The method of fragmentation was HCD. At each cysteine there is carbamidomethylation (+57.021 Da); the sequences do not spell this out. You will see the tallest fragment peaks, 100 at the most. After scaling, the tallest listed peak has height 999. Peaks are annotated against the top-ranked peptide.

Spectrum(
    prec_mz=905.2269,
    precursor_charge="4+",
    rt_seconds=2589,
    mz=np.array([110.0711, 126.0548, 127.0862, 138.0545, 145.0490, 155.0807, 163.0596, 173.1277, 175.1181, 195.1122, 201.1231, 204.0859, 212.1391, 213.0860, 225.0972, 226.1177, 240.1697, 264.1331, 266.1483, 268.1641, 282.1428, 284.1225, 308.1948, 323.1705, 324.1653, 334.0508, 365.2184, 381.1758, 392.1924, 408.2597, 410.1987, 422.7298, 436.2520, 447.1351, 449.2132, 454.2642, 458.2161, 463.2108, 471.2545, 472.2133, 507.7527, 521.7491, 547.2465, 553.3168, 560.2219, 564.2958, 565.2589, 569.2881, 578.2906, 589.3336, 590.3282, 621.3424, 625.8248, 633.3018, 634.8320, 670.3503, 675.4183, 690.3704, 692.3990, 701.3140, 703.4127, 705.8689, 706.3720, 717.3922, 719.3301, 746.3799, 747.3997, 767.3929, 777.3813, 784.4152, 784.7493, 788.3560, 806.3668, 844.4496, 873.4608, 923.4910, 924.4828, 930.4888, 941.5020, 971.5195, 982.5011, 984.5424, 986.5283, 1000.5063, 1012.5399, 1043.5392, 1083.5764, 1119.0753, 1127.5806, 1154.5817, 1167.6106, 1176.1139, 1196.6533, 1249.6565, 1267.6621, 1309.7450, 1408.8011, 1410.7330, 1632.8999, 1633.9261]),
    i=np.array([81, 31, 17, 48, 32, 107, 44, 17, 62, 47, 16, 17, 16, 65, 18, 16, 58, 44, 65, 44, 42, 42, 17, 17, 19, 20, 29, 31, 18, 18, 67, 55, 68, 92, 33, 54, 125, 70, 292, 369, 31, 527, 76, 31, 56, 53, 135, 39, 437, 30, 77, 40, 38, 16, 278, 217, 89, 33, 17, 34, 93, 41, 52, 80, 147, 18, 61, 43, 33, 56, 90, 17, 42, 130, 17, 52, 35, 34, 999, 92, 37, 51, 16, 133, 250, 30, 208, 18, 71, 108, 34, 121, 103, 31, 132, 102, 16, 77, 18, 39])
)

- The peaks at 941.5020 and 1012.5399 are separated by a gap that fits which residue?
  Gap 71.0379: alanine (A), residue mass 71.0371.

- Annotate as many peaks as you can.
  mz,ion
175.1181,y1 +R
553.3168,y4 +QLH
690.3704,y5 +H
747.3997,y6 +G
844.4496,y7 +P
422.7298,y7++
941.5020,y8 +P
471.2545,y8++
1012.5399,y9 +A
1083.5764,y10 +A
1196.6533,y11 +L
1309.7450,y12 +L
1408.8011,y13 +V
1632.8999,y15 +SH
971.5195,y18++ +PPD
1043.5392,y20++ +GS
1127.5806,y22++ +PA
1176.1139,y23++ +P
784.4152,y23+++
873.4608,y26+++ +PGL
213.0860,b2 +PD
284.1225,b3 +A
381.1758,b4 +P
565.2589,b6 +PS
1000.5063,b11
1154.5817,b13 +PG
1267.6621,b14 +L
924.4828,y8-NH3
1119.0753,y22-NH3++
1167.6106,y23-NH3++
547.2465,b6-H2O
982.5011,b11-H2O
1249.6565,b14-H2O
127.0862,internal-PG-CO
155.0807,internal-PG
195.1122,internal-PP
225.0972,internal-SH
226.1177,internal-GAP
264.1331,internal-PPS-H2O
266.1483,internal-APP
268.1641,internal-PLG
282.1428,internal-PPS
308.1948,internal-PPL
323.1705,internal-PPAG
324.1653,internal-SHV
365.2184,internal-PPLG
410.1987,internal-PPAGS
436.2520,internal-PPLGA
589.3336,internal-PPSPPL
110.0711,imm. H
784.7493,y23+++ 13C

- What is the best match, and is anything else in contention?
  PDAPPSPPLGAPGLPPAGSPPDSHVLLAAPPGHQLHR
Chance of being right: 0.99